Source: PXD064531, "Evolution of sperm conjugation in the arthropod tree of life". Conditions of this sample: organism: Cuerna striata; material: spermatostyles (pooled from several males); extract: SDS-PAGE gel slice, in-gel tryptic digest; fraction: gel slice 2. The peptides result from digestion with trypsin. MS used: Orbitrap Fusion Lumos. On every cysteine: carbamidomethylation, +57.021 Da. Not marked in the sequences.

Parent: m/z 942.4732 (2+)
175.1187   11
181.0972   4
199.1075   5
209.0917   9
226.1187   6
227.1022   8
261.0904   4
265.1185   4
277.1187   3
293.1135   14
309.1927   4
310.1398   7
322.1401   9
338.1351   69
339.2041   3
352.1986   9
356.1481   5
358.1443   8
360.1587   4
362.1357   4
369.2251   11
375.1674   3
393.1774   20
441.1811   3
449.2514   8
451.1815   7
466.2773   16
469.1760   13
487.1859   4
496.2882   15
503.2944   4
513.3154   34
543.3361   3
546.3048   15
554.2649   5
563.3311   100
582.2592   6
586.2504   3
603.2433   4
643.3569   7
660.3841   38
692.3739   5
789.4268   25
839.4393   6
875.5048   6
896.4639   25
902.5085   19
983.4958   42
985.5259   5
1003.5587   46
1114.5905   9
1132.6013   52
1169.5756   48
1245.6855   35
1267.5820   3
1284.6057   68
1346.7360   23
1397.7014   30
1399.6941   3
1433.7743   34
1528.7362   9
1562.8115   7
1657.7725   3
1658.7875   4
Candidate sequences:
#1 SAYESTLETLEFPQIR (confident)
Modifications: none
Mass error: +0.3 ppm
Backbone bonds with an ion: 11 of 15
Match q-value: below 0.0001
Precursor neutral mass: 1882.932 Da
Labelled peaks:
y1 +R 175.1187
y4 +PQI 513.3154
y5 +F 660.3841
y6 +E 789.4268
y7 +L 902.5085
y8 +T 1003.5587
y9 +E 1132.6013
y10 +L 1245.6855
y11 +T 1346.7360
y12 +S 1433.7743
y13 +E 1562.8115
b3 +SAY 322.1401
b4 +E 451.1815
y4-NH3 496.2882
y5-NH3 643.3569
y9-H2O 1114.5905
int(PQI) 339.2041
Looks chimeric with: EPEMIDWSGFEPPPPR, charge 2, m/z 942.44; its peaks: b2 227.1022, b3 356.1481, y3 369.2251, y4 466.2773, b4 487.1859, y5 563.3311, y6 692.3739, y7 839.4393, y8 896.4639, y9 983.4958, y10 1169.5756, y11 1284.6057, y13 1528.7362, y14 1657.7725